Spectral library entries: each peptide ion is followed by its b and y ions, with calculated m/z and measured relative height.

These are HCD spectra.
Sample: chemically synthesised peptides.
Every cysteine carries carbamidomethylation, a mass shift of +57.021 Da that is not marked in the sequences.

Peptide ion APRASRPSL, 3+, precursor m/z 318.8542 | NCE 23
132.102 2 = y1
219.134 1 = y2
316.187 1 = y3
320.188 3 = b6(2+)
368.714 1 = b7(2+)
393.733 4 = y7(2+)
412.230 15 = b8(2+)
442.259 100 = y8(2+)
559.320 1 = y5
630.357 1 = y6

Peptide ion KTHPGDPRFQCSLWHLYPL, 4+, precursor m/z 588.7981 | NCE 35
132.102 8 = y1
184.108 1 = b3(2+)
229.155 100 = y2
245.126 1 = b7(3+)
297.159 1 = b8(3+)
318.659 4 = b6(2+)
367.209 17 = b3
388.868 1 = b10(3+)
392.218 6 = y3
442.212 1 = b11(3+)
582.799 2 = b10(2+)
616.630 14 = b15(3+)
636.310 59 = b6
654.325 6 = b16(3+)
658.826 1 = y10(2+)
706.330 3 = b12(2+)
708.679 1 = b17(3+)
732.361 2 = y11(2+)
762.872 15 = b13(2+)
855.912 24 = b14(2+)
858.938 2 = y13(2+)
916.451 3 = y14(2+)
924.442 7 = b15(2+)
980.984 1 = b16(2+)

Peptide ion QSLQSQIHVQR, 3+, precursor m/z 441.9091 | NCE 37
175.119 76 = y1
216.098 28 = b2
270.156 40 = y4(2+)
303.178 34 = y2
326.698 8 = y5(2+)
329.182 6 = b3
402.246 70 = y3
434.243 10 = y7(2+)
539.305 100 = y4
652.389 43 = y5
780.448 6 = y6
867.480 24 = y7

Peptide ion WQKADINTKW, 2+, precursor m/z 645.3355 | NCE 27
205.097 43 = y1
315.145 56 = b2
333.192 27 = y2
434.240 6 = y3
443.240 7 = b3
488.267 15 = y8(2+)
514.277 7 = b4
543.291 28 = b9(2+)
548.283 13 = y4
552.296 30 = y9(2+)
629.304 15 = b5
661.367 13 = y5
742.388 11 = b6
776.394 13 = y6
847.431 49 = y7
856.431 17 = b7
957.479 45 = b8
975.526 100 = y8
1085.574 13 = b9
1103.584 7 = y9

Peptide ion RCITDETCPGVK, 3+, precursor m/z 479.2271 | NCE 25
147.113 12 = y1
200.631 4 = y4(2+)
246.181 3 = y2
266.139 40 = b4(2+)
280.647 7 = y5(2+)
303.203 6 = y3
317.139 17 = b2
323.652 3 = b5(2+)
331.171 19 = y6(2+)
388.174 4 = b6(2+)
400.255 100 = y4
430.223 72 = b3
438.698 8 = b7(2+)
453.205 3 = y8(2+)
531.271 37 = b4
560.286 67 = y5
646.298 81 = b5
661.334 88 = y6
775.340 48 = b6
790.376 26 = y7
876.388 11 = b7
905.403 29 = y8
1006.451 3 = y9
1036.419 3 = b8

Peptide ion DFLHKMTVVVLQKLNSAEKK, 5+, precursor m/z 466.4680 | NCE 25
147.113 24 = y1
263.103 18 = b2
386.900 8 = y10(3+)
395.227 11 = y7(2+)
404.250 23 = y3
437.218 10 = b7(2+)
459.274 29 = y8(2+)
486.752 24 = b8(2+)
523.304 56 = y9(2+)
536.286 47 = b9(2+)
563.331 14 = y15(3+)
579.846 100 = y10(2+)
585.821 45 = b10(2+)
629.380 46 = y11(2+)
642.361 18 = b17(3+)
642.363 18 = b11(2+)
678.914 23 = y12(2+)

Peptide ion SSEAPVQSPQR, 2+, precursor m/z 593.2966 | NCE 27
175.071 11 = b2
175.119 1 = y1
303.178 1 = y2
304.114 23 = b3
308.164 1 = y5(2+)
357.698 1 = y6(2+)
375.151 20 = b4
400.230 7 = y3
406.225 41 = y7(2+)
441.743 15 = y8(2+)
472.204 2 = b5
487.262 14 = y4
506.265 1 = y9(2+)
549.781 1 = y10(2+)
571.272 2 = b6
615.321 12 = y5
699.331 2 = b7
714.389 5 = y6
786.363 1 = b8
811.442 100 = y7
882.479 14 = y8
1011.522 4 = y9